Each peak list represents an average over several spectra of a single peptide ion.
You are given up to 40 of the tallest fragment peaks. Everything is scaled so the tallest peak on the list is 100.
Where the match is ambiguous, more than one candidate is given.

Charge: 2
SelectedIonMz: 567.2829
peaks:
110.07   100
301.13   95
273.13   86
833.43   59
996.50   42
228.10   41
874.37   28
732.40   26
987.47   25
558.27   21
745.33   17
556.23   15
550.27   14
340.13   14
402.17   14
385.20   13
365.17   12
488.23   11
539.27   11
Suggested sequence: HYTSQQELK (almost certain, 99%)
PTMs: none
Matched intensity: 80%
Protein match: Disks large-associated protein 1 (Dlgap1, P97836)
Position in protein: 74-82
Organism: Rattus norvegicus
Assigned peaks: 110.07 a1 | 273.13 a2 | 301.13 b2 | 402.17 b3 | 558.27 p-H2O++ | 732.40 y6 | 745.33 b6 | 833.43 y7 | 874.37 b7 | 987.47 b8 | 996.50 y8

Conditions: Origin (species): Rattus norvegicus. Peptide fragmentation: CID.